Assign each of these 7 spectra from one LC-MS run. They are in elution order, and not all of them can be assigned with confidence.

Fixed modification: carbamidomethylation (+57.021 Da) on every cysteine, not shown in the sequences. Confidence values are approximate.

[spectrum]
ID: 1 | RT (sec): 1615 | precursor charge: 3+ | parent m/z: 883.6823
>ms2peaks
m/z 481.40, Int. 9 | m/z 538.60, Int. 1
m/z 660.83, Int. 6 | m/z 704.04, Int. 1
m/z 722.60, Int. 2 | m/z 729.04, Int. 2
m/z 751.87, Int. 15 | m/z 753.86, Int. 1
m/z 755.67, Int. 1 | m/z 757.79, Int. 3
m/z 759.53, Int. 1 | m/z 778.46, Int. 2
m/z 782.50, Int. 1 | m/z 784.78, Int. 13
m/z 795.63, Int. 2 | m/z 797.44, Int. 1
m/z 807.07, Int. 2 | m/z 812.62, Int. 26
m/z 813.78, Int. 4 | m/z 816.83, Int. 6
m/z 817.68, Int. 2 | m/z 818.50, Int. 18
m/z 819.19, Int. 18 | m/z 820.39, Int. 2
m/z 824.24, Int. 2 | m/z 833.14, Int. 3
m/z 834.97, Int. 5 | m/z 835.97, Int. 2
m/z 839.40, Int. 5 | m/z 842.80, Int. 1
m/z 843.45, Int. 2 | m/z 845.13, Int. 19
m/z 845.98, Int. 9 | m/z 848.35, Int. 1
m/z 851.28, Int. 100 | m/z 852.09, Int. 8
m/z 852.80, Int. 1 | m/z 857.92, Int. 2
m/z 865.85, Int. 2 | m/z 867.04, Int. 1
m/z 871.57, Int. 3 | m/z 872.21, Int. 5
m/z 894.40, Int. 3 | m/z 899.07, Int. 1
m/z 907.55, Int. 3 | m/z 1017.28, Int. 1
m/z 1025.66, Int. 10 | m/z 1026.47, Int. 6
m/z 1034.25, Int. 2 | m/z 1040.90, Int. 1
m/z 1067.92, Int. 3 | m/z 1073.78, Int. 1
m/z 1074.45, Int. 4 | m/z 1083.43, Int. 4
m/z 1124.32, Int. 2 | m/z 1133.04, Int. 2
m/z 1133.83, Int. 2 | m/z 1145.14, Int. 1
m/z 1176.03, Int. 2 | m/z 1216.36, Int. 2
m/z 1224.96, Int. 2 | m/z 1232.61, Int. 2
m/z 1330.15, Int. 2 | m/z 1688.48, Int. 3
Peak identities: 481.40 (y8++), 907.55 (y16++), 1224.96 (y21++), 1688.48 (b15+), 845.13 (b15++), 784.78 (y21-H3PO4+++), 819.19 (b7-NH3+), 795.63 (b15-H3PO4++), 839.40 (b16-H3PO4++), 851.28 (prec-H3PO4+++), 820.39 (b7-NH3+ M+1)
Assignment: AES[Phospho]VS[Phospho]SDEEVHGSVDSDNQQNKK [35%] / AESVS[Phospho]S[Phospho]DEEVHGSVDSDNQQNKK [35%] / AES[Phospho]VSS[Phospho]DEEVHGSVDSDNQQNKK [30%]
Source protein: Zinc fingers and homeoboxes protein 1 (Zhx1, P70121); Position in protein: 43-65

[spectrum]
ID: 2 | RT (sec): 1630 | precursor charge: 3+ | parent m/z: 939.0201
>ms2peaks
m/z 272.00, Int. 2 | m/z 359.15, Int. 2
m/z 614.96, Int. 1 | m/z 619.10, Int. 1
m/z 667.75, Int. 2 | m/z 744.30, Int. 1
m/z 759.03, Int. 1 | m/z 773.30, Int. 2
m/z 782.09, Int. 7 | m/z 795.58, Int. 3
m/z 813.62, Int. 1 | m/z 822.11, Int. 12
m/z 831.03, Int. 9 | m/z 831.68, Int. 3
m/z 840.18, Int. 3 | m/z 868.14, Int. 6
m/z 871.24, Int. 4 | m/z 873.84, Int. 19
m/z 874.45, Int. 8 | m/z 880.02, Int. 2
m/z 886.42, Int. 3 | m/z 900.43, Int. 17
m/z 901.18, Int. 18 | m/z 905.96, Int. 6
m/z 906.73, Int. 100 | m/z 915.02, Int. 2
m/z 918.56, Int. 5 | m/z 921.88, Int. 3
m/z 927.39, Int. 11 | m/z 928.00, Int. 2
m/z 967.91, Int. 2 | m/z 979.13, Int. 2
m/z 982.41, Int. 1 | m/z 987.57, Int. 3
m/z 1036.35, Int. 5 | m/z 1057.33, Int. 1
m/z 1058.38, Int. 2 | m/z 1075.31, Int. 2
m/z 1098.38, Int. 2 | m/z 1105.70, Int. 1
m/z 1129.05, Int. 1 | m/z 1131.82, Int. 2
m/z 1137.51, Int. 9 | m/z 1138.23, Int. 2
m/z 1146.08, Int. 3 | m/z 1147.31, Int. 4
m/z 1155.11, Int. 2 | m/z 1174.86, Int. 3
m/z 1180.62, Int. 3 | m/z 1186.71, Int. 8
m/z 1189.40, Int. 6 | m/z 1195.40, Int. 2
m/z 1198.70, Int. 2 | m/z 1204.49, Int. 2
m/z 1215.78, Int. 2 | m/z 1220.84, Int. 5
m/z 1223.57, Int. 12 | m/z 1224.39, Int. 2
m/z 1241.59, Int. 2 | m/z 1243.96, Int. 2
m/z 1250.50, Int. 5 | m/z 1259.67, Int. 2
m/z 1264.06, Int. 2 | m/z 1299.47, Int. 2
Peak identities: 1036.35 (y18++), 1186.71 (y21++), 1243.96 (y22++), 831.03 (b8+), 1075.31 (b10+), 822.11 (y15-H3PO4++), 987.57 (y18-H3PO4++), 1137.51 (y21-H3PO4++), 1223.57 (b23-H3PO4++), 906.73 (prec-H3PO4+++)
Assignment: AQEDGQDSEDGPRGGSS[Phospho]EELHDS[Phospho]PR [25%] / AQEDGQDSEDGPRGGS[Phospho]S[Phospho]EELHDSPR [20%] / AQEDGQDSEDGPRGGS[Phospho]SEELHDS[Phospho]PR [15%] / AQEDGQDS[Phospho]EDGPRGGSS[Phospho]EELHDSPR [10%] / another sequence or form [30%]

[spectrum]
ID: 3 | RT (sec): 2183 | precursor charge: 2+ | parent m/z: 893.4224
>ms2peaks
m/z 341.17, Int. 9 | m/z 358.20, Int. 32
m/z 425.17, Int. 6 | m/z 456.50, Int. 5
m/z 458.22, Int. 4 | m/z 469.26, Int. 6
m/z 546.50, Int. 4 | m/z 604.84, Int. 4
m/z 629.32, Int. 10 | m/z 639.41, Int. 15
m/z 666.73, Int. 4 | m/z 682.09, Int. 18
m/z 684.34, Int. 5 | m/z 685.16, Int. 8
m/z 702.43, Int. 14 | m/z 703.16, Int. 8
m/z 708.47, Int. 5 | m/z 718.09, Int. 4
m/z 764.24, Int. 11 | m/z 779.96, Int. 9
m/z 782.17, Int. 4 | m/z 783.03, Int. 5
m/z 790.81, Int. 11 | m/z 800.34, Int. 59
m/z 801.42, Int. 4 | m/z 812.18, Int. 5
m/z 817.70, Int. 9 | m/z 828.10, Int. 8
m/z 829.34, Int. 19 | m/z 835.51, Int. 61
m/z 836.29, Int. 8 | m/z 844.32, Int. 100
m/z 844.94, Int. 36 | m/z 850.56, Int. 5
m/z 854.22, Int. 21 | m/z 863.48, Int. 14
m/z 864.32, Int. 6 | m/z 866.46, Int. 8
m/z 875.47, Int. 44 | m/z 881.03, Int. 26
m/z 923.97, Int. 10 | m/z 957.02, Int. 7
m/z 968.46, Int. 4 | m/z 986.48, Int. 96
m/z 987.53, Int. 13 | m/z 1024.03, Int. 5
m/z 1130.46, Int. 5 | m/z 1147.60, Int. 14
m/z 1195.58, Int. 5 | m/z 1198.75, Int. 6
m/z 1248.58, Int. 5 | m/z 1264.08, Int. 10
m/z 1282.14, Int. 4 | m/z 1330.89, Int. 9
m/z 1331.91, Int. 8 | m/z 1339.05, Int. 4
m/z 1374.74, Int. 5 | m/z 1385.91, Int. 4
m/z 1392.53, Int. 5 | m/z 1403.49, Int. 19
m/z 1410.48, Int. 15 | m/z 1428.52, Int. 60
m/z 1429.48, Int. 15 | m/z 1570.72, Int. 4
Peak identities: 358.20 (y3+), 639.41 (y6+), 986.48 (y9+), 1570.72 (y15+), 829.34 (y16++), 800.34 (b8+), 1147.60 (b11+), 1428.52 (b14+), 341.17 (y3-NH3+), 708.47 (y7-H2O+), 968.46 (y9-H2O+), 684.34 (b7-NH3+), 702.43 (b8-H3PO4+), 782.17 (b8-H2O+), 1130.46 (b11-NH3+), 844.32 (prec-H3PO4++), 801.42 (b8+ M+1), 987.53 (y9+ M+1), 1429.48 (b14+ M+1)
Assignment: KSSSSS[Phospho]GVPYSPAIPNK [30%] / KSSSS[Phospho]SGVPYSPAIPNK [30%] / KSSS[Phospho]SSGVPYSPAIPNK [25%] / another sequence or form [15%]

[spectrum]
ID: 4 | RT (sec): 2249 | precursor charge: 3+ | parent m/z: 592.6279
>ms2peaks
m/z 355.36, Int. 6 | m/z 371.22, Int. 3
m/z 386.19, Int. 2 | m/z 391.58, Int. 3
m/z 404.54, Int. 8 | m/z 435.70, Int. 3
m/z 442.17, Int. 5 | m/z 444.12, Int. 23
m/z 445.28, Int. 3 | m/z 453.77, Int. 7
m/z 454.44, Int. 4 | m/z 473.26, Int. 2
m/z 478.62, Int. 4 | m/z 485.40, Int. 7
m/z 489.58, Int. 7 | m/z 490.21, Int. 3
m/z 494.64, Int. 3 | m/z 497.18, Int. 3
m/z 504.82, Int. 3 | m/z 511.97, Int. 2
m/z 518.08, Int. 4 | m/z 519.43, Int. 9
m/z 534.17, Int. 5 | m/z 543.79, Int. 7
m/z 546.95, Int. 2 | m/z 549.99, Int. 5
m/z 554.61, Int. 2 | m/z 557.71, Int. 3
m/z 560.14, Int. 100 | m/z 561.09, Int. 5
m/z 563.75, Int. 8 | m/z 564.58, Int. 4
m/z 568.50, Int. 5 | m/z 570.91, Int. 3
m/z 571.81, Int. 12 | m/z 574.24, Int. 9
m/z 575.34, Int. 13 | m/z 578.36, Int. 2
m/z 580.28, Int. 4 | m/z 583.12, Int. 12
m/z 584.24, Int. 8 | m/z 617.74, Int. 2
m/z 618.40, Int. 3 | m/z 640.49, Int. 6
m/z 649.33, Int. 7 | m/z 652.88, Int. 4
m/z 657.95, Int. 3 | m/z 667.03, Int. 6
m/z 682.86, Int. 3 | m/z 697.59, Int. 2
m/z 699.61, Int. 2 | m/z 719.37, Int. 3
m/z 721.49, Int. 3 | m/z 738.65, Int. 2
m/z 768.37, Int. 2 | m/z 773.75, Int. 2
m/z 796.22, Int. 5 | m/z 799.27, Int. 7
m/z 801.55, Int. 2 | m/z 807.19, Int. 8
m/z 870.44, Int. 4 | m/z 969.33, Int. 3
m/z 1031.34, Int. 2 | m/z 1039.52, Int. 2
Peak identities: 444.12 (y4+), 807.19 (y7+), 473.26 (b4+), 799.27 (b7+), 870.44 (b8+), 969.33 (b9+), 560.14 (prec-H3PO4+++), 445.28 (y4+ M+1)
Assignment: TQDKNVLAVS[Phospho]PVPGDR [99%]
PTMs: phosphorylation on S10; Monoisotopic mass: 1774.8615 Da; Source protein: Sperm flagellar protein 2 (Spef2, Q8C9J3); Position in protein: 574-589

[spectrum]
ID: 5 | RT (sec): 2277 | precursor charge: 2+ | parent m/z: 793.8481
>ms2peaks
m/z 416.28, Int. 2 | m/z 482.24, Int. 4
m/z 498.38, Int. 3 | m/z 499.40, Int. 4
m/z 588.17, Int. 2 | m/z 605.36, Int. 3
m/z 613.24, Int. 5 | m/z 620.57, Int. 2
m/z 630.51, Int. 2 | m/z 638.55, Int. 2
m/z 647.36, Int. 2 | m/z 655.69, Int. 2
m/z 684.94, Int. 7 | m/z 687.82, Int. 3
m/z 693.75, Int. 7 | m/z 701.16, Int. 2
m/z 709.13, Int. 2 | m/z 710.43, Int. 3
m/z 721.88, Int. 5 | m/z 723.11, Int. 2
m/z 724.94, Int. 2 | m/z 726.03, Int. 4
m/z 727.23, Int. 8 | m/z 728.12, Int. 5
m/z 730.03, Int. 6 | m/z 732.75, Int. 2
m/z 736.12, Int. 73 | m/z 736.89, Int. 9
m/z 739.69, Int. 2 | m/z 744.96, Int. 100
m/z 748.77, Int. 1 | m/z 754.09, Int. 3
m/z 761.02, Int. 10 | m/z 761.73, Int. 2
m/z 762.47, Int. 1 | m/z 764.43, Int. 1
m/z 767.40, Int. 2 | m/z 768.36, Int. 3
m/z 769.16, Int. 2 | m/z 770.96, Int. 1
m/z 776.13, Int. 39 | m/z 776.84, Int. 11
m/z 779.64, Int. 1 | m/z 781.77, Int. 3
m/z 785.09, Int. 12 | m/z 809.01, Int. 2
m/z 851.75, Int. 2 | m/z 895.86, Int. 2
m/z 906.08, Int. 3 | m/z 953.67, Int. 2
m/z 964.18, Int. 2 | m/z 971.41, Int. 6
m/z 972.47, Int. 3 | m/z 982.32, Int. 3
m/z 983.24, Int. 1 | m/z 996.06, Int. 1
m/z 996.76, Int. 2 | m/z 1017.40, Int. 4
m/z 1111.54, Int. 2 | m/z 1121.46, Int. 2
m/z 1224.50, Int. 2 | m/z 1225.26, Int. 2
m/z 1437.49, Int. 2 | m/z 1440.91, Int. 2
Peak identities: 605.36 (y5+), 761.02 (y6+), 971.41 (y8+), 982.32 (b8+), 1111.54 (b9+), 687.82 (y12-H3PO4++), 964.18 (b8-H2O+), 744.96 (prec-H3PO4++), 785.09 (prec-H2O++), 972.47 (y8+ M+1), 983.24 (b8+ M+1)
Assignment: NSCSS[Phospho]PLRELSEK [90%] / NSCS[Phospho]SPLRELSEK [10%]
PTMs: phosphorylation on S5; Monoisotopic mass: 1585.6807 Da; Source protein: A-kinase anchor protein 10, mitochondrial (Akap10, O88845); Position in protein: 277-289

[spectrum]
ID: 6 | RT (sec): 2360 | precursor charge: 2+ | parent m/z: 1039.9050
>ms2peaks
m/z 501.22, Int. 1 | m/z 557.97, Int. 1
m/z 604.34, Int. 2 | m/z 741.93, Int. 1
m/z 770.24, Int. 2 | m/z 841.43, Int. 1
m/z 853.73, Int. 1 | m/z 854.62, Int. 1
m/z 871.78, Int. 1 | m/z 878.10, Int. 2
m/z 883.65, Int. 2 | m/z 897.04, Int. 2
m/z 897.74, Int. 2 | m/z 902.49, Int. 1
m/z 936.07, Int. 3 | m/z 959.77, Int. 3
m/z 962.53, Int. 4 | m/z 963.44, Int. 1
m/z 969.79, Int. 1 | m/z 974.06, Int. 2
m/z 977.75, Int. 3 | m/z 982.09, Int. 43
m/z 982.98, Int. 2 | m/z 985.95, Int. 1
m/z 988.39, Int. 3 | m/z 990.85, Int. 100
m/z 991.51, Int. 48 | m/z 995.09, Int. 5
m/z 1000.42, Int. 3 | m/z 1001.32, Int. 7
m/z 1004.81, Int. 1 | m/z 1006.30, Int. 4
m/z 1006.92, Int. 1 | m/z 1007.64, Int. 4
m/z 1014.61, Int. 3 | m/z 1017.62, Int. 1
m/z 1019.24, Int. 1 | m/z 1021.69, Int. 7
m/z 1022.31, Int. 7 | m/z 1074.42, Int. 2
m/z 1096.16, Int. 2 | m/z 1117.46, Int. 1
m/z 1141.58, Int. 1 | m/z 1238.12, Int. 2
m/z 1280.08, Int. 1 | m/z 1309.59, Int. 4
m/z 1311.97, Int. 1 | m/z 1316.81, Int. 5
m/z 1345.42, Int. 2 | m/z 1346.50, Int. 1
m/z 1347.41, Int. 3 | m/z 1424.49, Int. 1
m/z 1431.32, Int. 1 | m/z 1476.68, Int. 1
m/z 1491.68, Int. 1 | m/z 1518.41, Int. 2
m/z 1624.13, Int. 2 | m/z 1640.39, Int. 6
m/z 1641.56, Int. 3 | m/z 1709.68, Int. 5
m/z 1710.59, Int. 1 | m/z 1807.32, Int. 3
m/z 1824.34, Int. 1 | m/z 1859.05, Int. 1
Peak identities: nothing assigned
Assignment: no peptide assigned

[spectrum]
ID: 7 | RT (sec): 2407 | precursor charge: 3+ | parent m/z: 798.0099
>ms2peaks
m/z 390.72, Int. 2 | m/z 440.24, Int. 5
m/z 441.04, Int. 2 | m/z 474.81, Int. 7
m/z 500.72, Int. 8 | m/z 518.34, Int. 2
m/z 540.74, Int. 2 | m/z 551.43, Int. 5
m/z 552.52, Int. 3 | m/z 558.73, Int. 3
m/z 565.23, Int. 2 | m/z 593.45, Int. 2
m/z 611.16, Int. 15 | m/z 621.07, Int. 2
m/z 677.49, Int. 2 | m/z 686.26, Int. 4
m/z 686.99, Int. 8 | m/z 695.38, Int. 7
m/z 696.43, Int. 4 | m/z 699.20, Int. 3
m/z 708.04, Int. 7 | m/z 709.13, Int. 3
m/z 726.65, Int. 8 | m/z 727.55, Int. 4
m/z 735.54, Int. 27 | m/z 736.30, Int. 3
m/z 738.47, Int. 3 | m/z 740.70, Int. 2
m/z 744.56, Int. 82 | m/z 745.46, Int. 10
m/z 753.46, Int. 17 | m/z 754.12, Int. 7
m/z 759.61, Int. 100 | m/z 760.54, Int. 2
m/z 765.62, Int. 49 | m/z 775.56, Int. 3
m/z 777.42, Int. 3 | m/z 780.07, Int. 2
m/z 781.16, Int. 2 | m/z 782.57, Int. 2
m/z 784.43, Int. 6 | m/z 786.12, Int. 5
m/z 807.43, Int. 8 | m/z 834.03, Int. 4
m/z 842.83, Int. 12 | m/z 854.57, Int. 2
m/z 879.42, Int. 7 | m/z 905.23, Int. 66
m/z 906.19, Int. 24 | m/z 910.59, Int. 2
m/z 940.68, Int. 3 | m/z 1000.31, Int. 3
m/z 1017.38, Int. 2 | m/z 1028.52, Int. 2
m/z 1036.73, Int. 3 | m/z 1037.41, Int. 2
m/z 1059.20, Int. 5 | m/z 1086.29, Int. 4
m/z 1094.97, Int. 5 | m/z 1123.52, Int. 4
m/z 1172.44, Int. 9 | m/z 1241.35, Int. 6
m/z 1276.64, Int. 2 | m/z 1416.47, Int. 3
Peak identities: 551.43 (y5+), 879.42 (y9+), 440.24 (y9++), 744.56 (y15++), 842.83 (y17++), 905.23 (b8+), 1172.44 (b11+), 1094.97 (b21++), 1123.52 (b22++), 474.81 (y10-H3PO4++), 518.34 (y11-H3PO4++), 686.99 (y14-H2O++), 735.54 (y15-H2O++), 611.16 (b6-H3PO4+), 807.43 (b8-H3PO4+), 765.62 (prec-H3PO4+++), 906.19 (b8+ M+1)
Assignment: [Gln->pyro-Glu]-QGGRCS[Phospho]PVPGLSSS[Phospho]PSGSPLHGK [85%] / [Gln->pyro-Glu]-QGGRCS[Phospho]PVPGLSS[Phospho]SPSGSPLHGK [5%]
PTMs: cyclisation to pyroglutamate on the N-terminus, phosphorylation on S6 and phosphorylation on S14; Monoisotopic mass: 2391.0080 Da; Source protein: BCAS3 microtubule associated cell migration factor (Bcas3, Q8CCN5); Position in protein: 475-497

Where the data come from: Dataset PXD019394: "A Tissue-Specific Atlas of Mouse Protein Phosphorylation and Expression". Species of origin: Mus musculus. Experimental condition: run type: fraction series; material: testis; extract: phosphopeptides, SCX-IMAC enrichment; fraction: 9. The enzyme used for digestion was trypsin. Tandem mass spectra were obtained on LTQ Orbitrap by means of CID fragmentation. Low-resolution MS/MS; allow 0.5 m/z on fragment masses.